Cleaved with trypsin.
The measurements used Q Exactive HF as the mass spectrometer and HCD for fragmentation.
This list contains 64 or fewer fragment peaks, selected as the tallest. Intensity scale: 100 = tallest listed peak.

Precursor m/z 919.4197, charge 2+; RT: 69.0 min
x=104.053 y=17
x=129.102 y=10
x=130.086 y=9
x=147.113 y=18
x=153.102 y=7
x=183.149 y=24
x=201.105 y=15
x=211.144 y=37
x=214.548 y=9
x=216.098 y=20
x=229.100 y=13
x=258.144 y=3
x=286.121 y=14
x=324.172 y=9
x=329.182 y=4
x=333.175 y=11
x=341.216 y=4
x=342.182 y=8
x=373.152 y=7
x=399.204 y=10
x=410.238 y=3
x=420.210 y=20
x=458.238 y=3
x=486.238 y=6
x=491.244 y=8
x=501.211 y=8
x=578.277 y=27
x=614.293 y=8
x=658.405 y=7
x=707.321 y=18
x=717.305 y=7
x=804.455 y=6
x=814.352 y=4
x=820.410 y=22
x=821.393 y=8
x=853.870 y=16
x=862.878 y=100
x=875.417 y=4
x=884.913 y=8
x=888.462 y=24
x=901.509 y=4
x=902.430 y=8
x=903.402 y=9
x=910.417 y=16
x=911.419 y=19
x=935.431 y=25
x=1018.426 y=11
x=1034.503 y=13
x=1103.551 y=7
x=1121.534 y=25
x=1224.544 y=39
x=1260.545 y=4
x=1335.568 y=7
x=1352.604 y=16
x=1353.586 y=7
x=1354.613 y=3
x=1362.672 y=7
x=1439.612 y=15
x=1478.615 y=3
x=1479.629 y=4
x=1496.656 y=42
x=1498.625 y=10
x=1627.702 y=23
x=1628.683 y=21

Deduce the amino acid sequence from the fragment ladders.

The precursor appears at m/z 919.4197 with charge 2+; its neutral mass is 1836.825 Da.

Reading from the C-terminal end, the y series starts at water plus a proton (19.018):
y1 147.113: +128.095 = K
y? 333.175: +186.062 = a gap consistent with W, or A + D, or E + G
y? 420.210: +87.035 = S
y? 491.244: +71.034 = A
y? 578.277: +87.033 = S
y? 707.321: +129.044 = E
y? 820.410: +113.089 = L/I
y? 935.431: +115.021 = D
y? 1034.503: +99.072 = V
y? 1121.534: +87.031 = S
y? 1224.544: +103.010 = C
y? 1352.604: +128.060 = Q
y? 1496.656: +144.052 = a gap consistent with G + S
y? 1627.702: +131.046 = M
Last y ion to whole peptide (MH+): 210.13 = a gap consistent with L/I + P

The b ladder begins at 1.007 (a proton) and is read from the N-terminus:
b2 211.144: +210.137 = a gap consistent with L/I + P
b3 342.182: +131.038 = M
b4 399.204: +57.022 = G
b5 486.238: +87.034 = S
b6 614.293: +128.055 = Q
b7 717.305: +103.012 = C
b? 903.402: +186.097 = a gap consistent with W, or S + V
b? 1018.426: +115.024 = D
b? 1260.545: +242.119 = a gap consistent with E + L/I, or K + N, or N + Q

Partial sequence: <210.137>MGSQCSVDLESAS<186.062>K. L stands for leucine or isoleucine, which have the same mass.

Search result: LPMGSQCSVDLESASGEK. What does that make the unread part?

LP weighs 210.137, for the gap of 210.137.
GE weighs 186.064, for the gap of 186.062.
Its calculated mass is 1836.823 Da, and the precursor gives 1836.825.

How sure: high
Ions assigned:
m/z 104.053: M immonium
m/z 129.102: y1-H2O
m/z 130.086: y1-NH3
m/z 147.113: y1
m/z 183.149: a2
m/z 201.105: PM-CO internal
m/z 211.144: b2
m/z 216.098: SQ internal
m/z 229.100: PM internal
m/z 258.144: y2-H2O
m/z 286.121: PMG internal
m/z 324.172: b3-H2O
m/z 333.175: y3
m/z 342.182: b3
m/z 373.152: PMGS internal
m/z 399.204: b4
m/z 420.210: y4
m/z 486.238: b5
m/z 491.244: y5
m/z 501.211: PMGSQ internal
m/z 578.277: y6
m/z 614.293: b6
m/z 707.321: y7
m/z 717.305: b7
m/z 814.352: y16++
m/z 820.410: y8
m/z 853.870: y17-H2O++
m/z 862.878: y17++
m/z 875.417: a9
m/z 903.402: b9
m/z 910.417: precursor-H2O++
m/z 935.431: y9
m/z 1018.426: b10
m/z 1034.503: y10
m/z 1121.534: y11
m/z 1224.544: y12
m/z 1260.545: b12
m/z 1335.568: y13-NH3
m/z 1352.604: y13
m/z 1439.612: y14
m/z 1478.615: y15-H2O
m/z 1479.629: y15-NH3
m/z 1496.656: y15
m/z 1627.702: y16